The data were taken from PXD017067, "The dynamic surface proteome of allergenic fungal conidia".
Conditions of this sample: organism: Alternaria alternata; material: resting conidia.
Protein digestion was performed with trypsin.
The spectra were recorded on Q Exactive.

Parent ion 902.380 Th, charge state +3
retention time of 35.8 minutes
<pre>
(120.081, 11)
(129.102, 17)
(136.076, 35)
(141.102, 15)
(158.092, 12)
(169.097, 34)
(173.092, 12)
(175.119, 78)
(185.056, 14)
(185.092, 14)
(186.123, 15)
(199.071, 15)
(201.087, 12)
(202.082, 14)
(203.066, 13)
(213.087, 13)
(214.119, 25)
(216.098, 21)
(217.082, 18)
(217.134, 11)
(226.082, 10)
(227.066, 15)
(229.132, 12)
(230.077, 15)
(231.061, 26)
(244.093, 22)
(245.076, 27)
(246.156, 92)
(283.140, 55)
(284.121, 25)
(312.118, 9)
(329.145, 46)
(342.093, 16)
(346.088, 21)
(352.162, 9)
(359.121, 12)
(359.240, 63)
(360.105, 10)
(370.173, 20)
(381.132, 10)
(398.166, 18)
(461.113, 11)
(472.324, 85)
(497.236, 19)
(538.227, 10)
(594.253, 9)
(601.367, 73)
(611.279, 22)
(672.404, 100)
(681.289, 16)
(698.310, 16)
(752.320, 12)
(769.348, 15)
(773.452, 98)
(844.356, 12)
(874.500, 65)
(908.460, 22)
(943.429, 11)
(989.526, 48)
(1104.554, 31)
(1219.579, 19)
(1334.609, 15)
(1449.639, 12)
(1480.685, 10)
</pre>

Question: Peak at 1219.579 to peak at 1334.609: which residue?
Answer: The gap amounts to 115.030; the matching residue is aspartate (D) at residue mass 115.027.

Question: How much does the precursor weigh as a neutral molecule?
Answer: 2704.118 Da. Working: subtract the proton mass 1.00728 from the m/z, then multiply by 3.

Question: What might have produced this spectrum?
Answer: VNDPANSANEDEDDDDDTTAELLAR
Estimated probability: 0.99

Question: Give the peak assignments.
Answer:
175.119: y1
246.156: y2
359.240: y3
472.324: y4
601.367: y5
672.404: y6
773.452: y7
874.500: y8
989.526: y9
1104.554: y10
1219.579: y11
1334.609: y12
1449.639: y13
214.119: b2
329.145: b3
497.236: b5
611.279: b6
698.310: b7
769.348: b8
158.092: y1-NH3
229.132: y2-NH3
312.118: b3-NH3
594.253: b6-NH3
681.289: b7-NH3
752.320: b8-NH3
186.123: a2
141.102: internal-PA-CO
169.097: internal-PA
173.092: internal-TA
185.092: internal-DP-CO
199.071: internal-DT-H2O
201.087: internal-AE
202.082: internal-NS
203.066: internal-DD-CO
213.087: internal-DP
216.098: internal-NE-CO
217.082: internal-DT
226.082: internal-NE-H2O
227.066: internal-ED-H2O
230.077: internal-ND
231.061: internal-DD
244.093: internal-NE
245.076: internal-ED
283.140: internal-PAN
342.093: internal-DED-H2O
346.088: internal-DDD
359.121: internal-NED
360.105: internal-DED
370.173: internal-PANS
398.166: internal-NDPA
461.113: internal-DDDD

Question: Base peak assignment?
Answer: The peak at m/z 672.404 is y6: the last 6 residues (AELLAR), charge 1+.